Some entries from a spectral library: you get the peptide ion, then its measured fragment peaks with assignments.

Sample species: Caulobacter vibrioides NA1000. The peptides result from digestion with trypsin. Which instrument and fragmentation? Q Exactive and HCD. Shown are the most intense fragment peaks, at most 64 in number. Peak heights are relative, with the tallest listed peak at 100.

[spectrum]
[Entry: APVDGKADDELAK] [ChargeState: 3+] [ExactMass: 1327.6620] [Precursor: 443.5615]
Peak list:
102.055=7 <immonium E>
104.053=5
110.071=6
112.051=5
129.102=63 <y1-H2O>
130.086=23 <y1-NH3>
136.062=3
136.075=10
141.102=38 <a2>
147.112=32 <y1>
149.045=5
152.057=5
155.081=5
159.076=3
167.055=16
169.097=28 <b2>
169.133=48
173.092=14
175.119=8
186.123=14
187.107=4
197.128=15
200.139=3 <y2-H2O>
201.087=9
215.102=5
218.149=20 <y2>
225.042=4
283.140=7
301.150=4 <int DGK>
312.152=9 <int PVD>
331.233=9 <y3>
341.017=8
342.996=3
359.027=100
369.175=3 <b8-NH3^2+>
372.187=4 <int DGKA>
378.728=5
414.208=3
419.881=75 <y12^3+>
429.088=9
436.240=5
445.236=7 <y8^2+>
460.275=8 <y4>
471.254=3
473.744=26 <y9^2+>
487.214=4
500.271=9
506.748=4
520.747=3
522.251=3 <y10-H2O^2+>
522.746=3 <y10-NH3^2+>
531.258=46 <y10^2+>
544.222=3
565.789=28
571.784=4 <y11-H2O^2+>
575.303=9 <y5>
580.792=36 <y11^2+>
629.318=10 <y12^2+>
630.313=7
690.327=11 <y6>
761.365=28 <y7>
927.402=4
946.482=5 <y9>
1061.510=6 <y10>
Certainty: very high, 99%

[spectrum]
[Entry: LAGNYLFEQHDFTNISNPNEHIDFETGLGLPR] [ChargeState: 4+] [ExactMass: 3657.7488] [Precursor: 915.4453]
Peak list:
272.171=14 <y2>
335.134=31 <int GNY>
356.193=11 <b4>
406.170=11 <int AGNY>
474.235=35
491.260=13 <a5>
502.227=13 <b5-NH3>
519.257=14 <b5>
612.386=13 <y6>
677.858=12 <y12^2+>
713.429=26 <y7>
760.363=12
773.374=26
779.894=11
791.412=24
842.472=14 <y8>
847.929=52 <y15^2+>
848.435=63 <y15^2+ M+1>
858.425=34
904.946=11 <y16^2+>
909.462=20
909.776=12
912.095=14
948.466=41 <y17^2+>
948.956=55
955.118=12
989.534=33 <y9>
990.499=13
1004.127=18
1004.998=11 <y18^2+>
1009.304=29
1010.150=64
1030.545=43
1042.172=24
1047.507=31 <y27^3+>
1062.019=27 <y19^2+>
1074.133=12
1101.570=34
1102.197=30
1102.553=46
1102.863=14
1103.539=12 <y20-H2O^2+>
1104.571=86 <y10>
1112.561=12 <y20^2+>
1153.210=14
1158.884=38 <y30^3+>
1159.239=80
1159.551=100
1160.173=42
1164.561=36
1176.891=14
1177.560=11 <y21-NH3^2+>
1182.552=28 <y31^3+>
1182.904=25
1185.601=24
1186.578=41
1217.643=41 <y11>
1243.606=13 <y22^2+>
1244.097=26 <y22^2+ M+1>
1244.575=12
1312.618=13
1354.721=13 <y12>
1408.669=14
1441.184=13
Certainty: very high, 99%

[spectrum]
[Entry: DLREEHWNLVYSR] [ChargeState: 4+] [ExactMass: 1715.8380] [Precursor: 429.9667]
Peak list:
120.081=51
129.102=5
130.065=5
130.086=4
133.086=4
136.075=16 <immonium Y>
147.113=5
158.092=4 <y1-NH3>
159.091=21 <immonium W>
175.118=19 <y1>
191.117=32
201.122=3 <a2>
208.952=22
210.950=7
213.110=3 <y3^2+>
219.112=22
223.107=4
245.123=7 <y2-NH3>
251.149=4
260.196=4
262.150=14 <y2>
284.102=4
285.133=5
301.129=5 <int WN>
318.923=6
320.918=8
322.197=5
344.976=3
357.717=4
359.027=23
361.027=4
376.686=4
384.201=10
390.683=8 <b6^2+>
397.254=9
398.217=4
407.203=5 <y3-H2O>
408.190=3 <y3-NH3>
411.847=11
413.076=5
425.213=98 <y3>
455.239=3
469.727=5
476.215=6
482.217=4
483.232=8
483.726=20 <b7^2+>
497.287=5
518.233=4
524.283=10 <y4>
526.748=14
532.236=4 <b8-NH3^2+>
539.776=4
540.745=100 <b8^2+>
544.322=21
568.323=5
574.772=4
583.288=9
597.287=25 <b9^2+>
643.300=4 <b5>
643.392=42
714.427=28
780.361=23 <b6>
1012.280=3
Certainty: very high, 99%

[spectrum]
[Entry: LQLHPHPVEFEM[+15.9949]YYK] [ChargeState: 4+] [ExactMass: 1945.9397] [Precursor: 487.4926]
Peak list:
136.063=25
136.076=79 <immonium Y>
147.113=52 <y1>
166.061=27
169.134=33 <int PV-CO>
175.120=15
177.113=14
195.123=13
197.129=22 <int PV>
207.124=20 <int HP-CO>
223.155=16 <int LH-CO>
225.123=17 <b2-NH3>
235.119=73 <int HP>
239.149=51
242.150=66 <b2>
251.150=36 <int LH>
278.642=16
283.175=30
298.848=26
299.139=20
310.176=58 <y2>
326.171=32 <int PVE>
354.164=12
355.235=13 <b3>
363.706=14 <b6^2+>
382.714=25
403.244=14
412.233=16 <b7^2+>
447.769=56
461.765=22 <b8^2+>
464.298=13 <a4>
473.238=74 <y3>
489.307=14
492.293=31 <b4>
512.293=18
525.279=19
526.288=100 <b9^2+>
539.780=17
556.281=57
556.544=20
556.792=13
560.286=19 <int PHPVE>
579.279=32
584.559=24
584.814=31
585.303=18
595.309=13
596.297=15
597.301=25
599.823=26 <b10^2+>
600.322=28 <b10^2+ M+1>
617.820=13
620.273=44 <y4>
664.342=16 <b11^2+>
667.308=29
685.319=16 <y5-CH4SO>
726.404=62 <b6>
731.304=26 <y5-H2O>
749.321=21 <y5>
810.425=17
961.435=18 <y7-CH4SO>
1008.926=19
1051.568=15 <b9>
1158.558=15
Certainty: very high, 99%

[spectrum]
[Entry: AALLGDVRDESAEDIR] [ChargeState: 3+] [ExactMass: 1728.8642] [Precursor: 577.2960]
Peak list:
120.081=38
129.102=48
130.086=18
136.062=23
136.075=53
143.081=13 <b2>
147.112=26
152.056=16
157.133=7
158.092=7 <y1-NH3>
159.076=7
159.091=10
175.119=31 <y1>
187.107=8
194.624=7
199.180=13
201.123=9
211.143=13
212.102=7
215.138=8
226.117=8
244.165=10
249.144=7
256.165=31 <b3>
276.165=8
288.202=100 <y2>
294.181=12
340.196=7
355.068=21
358.208=10
400.228=20
457.243=7
485.244=9
497.281=29
519.251=8
535.232=8
581.320=7
583.936=9
586.283=10 <y5-NH3>
595.293=55 <y10^2+>
598.330=18
606.283=7
617.618=7
652.804=7 <y11^2+>
661.325=9
669.306=7
681.316=65 <y12^2+>
690.336=8 <y6>
699.368=10
710.366=14
737.858=64 <y13^2+>
744.381=9
745.371=14
746.360=8
794.398=29 <y14^2+>
812.438=11
813.431=7
819.380=7 <y7>
829.907=9
873.423=7
902.382=24
1074.431=24
1187.516=18
1300.596=8
Certainty: very high, 99%